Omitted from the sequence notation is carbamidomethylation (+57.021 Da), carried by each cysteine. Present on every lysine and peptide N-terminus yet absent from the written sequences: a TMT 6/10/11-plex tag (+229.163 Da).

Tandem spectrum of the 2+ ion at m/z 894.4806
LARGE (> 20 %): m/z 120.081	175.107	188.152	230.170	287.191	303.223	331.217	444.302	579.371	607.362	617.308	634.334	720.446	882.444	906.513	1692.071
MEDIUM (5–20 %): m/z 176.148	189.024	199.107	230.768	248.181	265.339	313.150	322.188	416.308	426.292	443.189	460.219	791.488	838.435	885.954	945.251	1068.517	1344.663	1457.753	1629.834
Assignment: TLYLADTFPTNFR
Posterior probability: 99%
PTMs: only the fixed ones
Calculated monoisotopic mass: 1786.9457 Da
Error: +0.5 ppm
Protein's organism: Homo sapiens
Neutral mass: 1786.947 Da
Stretches of unproven order: T7-F8, P9-N11, F12-R13
Fragment annotation: 120.081: imm F, 199.107: PT internal, 230.170: cleaved tag, 303.223: a1, 313.150: PTN internal, 322.188: y2, 331.217: b1, 416.308: a2, 426.292: b2-H2O, 444.302: b2, 460.219: FPTN internal, 579.371: a3, 607.362: b3, 617.308: y5-NH3, 634.334: y5, 720.446: b4, 791.488: b5, 882.444: y7, 885.954: prec-NH3^2, 906.513: b6, 1068.517: y9, 1344.663: y11, 1457.753: y12

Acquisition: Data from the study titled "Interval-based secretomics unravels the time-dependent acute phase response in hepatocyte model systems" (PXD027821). Source organism: Homo sapiens. Recorded for this sample: material: secretome (cell culture supernatant). Proteins were proteolysed with trypsin. Instrument = Q Exactive.